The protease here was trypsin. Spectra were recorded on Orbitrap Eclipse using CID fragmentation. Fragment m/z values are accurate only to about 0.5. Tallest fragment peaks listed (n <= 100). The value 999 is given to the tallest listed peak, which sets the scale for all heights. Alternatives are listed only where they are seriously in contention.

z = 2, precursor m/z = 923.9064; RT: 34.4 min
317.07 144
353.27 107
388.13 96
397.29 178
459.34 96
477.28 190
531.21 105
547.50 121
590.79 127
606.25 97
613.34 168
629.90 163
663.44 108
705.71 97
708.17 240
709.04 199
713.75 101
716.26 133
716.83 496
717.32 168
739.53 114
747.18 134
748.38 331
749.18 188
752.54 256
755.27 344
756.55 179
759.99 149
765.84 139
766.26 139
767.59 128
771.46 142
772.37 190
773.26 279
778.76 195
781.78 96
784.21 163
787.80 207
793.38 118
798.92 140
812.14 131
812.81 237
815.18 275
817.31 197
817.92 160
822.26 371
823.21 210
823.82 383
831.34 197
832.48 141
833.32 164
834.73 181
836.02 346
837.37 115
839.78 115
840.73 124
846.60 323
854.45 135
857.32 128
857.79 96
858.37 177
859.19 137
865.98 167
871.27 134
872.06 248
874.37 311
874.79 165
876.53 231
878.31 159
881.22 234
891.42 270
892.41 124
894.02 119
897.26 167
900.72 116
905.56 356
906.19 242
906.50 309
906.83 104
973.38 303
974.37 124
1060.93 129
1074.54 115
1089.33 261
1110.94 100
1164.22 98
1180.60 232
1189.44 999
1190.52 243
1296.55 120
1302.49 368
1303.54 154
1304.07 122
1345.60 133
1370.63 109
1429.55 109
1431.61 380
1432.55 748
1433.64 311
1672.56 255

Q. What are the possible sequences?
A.
  GQMVEITDDCSHLQDR: 99%

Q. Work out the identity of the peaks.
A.
  317.07 b3
  388.13 a4
  531.21 y4
  716.26 y12^2
  755.27 y6
  765.84 y13^2
  831.34 y14^2
  857.32 b8-NH3
  858.37 y7
  874.37 b8
  973.38 y8
  974.37 y8 M+1
  1189.44 y10
  1190.52 y10 M+1
  1302.49 y11
  1303.54 y11 M+1
  1429.55 b13
  1431.61 y12
  1672.56 b15